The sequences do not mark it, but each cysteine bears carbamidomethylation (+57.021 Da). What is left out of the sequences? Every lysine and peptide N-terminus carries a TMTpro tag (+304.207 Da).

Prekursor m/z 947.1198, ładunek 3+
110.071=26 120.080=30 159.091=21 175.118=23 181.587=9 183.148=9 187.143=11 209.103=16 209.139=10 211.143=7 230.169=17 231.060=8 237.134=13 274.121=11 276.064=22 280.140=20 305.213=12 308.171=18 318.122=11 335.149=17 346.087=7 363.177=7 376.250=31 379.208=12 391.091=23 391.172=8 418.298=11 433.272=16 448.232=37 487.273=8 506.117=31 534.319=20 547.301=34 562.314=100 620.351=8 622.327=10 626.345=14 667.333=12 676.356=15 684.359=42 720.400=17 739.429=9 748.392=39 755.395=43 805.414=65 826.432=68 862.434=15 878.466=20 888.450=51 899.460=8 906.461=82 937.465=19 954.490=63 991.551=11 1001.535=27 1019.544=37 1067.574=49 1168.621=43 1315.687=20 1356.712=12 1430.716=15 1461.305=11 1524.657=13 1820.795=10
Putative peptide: AGEWGTICDDDFTLQAAHVLCR (0.99)
Chemical formula: C116[13C]7H188N32[15N]2O39S2 | Theoretical neutral mass: 2838.3390 Da | Backbone bonds with an ion: 19 of 21 | Protein's organism: Mus musculus | Neutral mass: 2838.338 Da | Order taken from the database: C8-D10
Assigned peaks: y1 at 175.118 | y2 at 335.149 | y3 at 448.232 | y4 at 547.301 | y5 at 684.359 | y6 at 755.395 | y7 at 826.432 | y8 at 954.490 | y9 at 1067.574 | y10 at 1168.621 | y11 at 1315.687 | y12 at 1430.716 | y15 at 1820.795 | b1 at 376.250 | b2 at 433.272 | b3 at 562.314 | b4 at 748.392 | b5 at 805.414 | b6 at 906.461 | b7 at 1019.544 | b11 at 1524.657 | y2-NH3 at 318.122 | y5-NH3 at 667.333 | y8-NH3 at 937.465 | b6-H2O at 888.450 | b7-H2O at 1001.535 | a3 at 534.319 | a4 at 720.400 | a6 at 878.466 | a7 at 991.551 | int(AH) at 209.103 | int(HV-CO) at 209.139 | int(DD) at 231.060 | int(HV) at 237.134 | int(IC) at 274.121 | int(CD) at 276.064 | int(AAH) at 280.140 | int(AHV) at 308.171 | int(DDD) at 346.087 | int(AAHV) at 379.208 | int(CDD) at 391.091 | int(CDDD) at 506.117 | imm(H) at 110.071 | imm(F) at 120.080 | imm(W) at 159.091 | tag ion at 305.213

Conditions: The sample comes from Mus musculus. The sample: material: chondrocytes; extract: total protein (unenriched); fraction: 10. The proteins underwent trypsin digestion. Tandem mass spectra were obtained on Orbitrap Fusion Lumos.